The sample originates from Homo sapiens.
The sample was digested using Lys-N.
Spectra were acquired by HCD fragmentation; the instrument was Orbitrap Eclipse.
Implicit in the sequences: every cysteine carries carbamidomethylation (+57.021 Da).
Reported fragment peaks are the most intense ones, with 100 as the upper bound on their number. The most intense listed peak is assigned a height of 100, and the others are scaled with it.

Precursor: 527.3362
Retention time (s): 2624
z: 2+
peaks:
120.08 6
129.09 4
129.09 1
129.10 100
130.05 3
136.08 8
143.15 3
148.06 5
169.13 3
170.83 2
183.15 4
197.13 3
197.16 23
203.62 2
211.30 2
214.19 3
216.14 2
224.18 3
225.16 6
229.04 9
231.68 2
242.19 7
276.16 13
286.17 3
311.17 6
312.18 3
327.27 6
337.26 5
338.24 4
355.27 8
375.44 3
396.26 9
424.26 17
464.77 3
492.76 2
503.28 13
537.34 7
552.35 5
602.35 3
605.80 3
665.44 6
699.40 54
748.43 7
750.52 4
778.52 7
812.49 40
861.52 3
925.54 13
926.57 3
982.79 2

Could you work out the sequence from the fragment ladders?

The precursor ion at m/z 527.3362 carries charge 2+, so its neutral mass is 1052.658 Da.

We read the y series from the C-terminus, starting from water plus a proton (19.018):
y1 148.06: +129.04 = E
y2 276.16: +128.10 = K
y(n) 503.28: +227.12 = possibly A + R, or L/I + N, or Q + V (order not shown)
y(n) 602.35: +99.07 = V
y(n) 699.40: +97.05 = P
y(n) 812.49: +113.09 = L/I
Interval from the last y ion to the full peptide (MH+): 241.18 = possibly K + L/I (order not shown)

Reading from the N-terminal end, the b series starts at a proton (1.007):
b2 242.19: +241.18 = possibly K + L/I (order not shown)
b3 355.27: +113.08 = L/I
b(n) 665.44: +310.17 = an unresolved gap
b(n) 778.52: +113.08 = L/I
From: last b ion; to: whole peptide (MH+ - H2O); difference: 257.13 = possibly A + W, or E + K, or R + T (order not shown)

Joining the ladders at b 665.44 and y 503.28: 114.05 = tentatively N, or G + G

Partial sequence: (241.18 Da)LPV(114.05 Da)LKE. I and L are not distinguished.

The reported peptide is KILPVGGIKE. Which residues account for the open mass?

KI accounts for the 241.18 gap (calc. 241.179).
GG accounts for the 114.05 gap (calc. 114.043).
Peptide mass: 1052.659 Da (calculated).

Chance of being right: 0.99
Interpreted peaks: 130.05: y1-H2O+; 148.06: y1+; 169.13: int. PV-CO; 197.13: int. PV; 214.19: a2+; 224.18: b2-H2O+; 225.16: b2-NH3+; 242.19: b2+; 276.16: y2+; 311.17: int. PVGG; 327.27: a3+; 337.26: b3-H2O+; 338.24: b3-NH3+; 355.27: b3+; 424.26: int. PVGGI; 503.28: y5+; 552.35: int. PVGGIK; 602.35: y6+; 665.44: b7+; 699.40: y7+; 750.52: a8+; 778.52: b8+; 812.49: y8+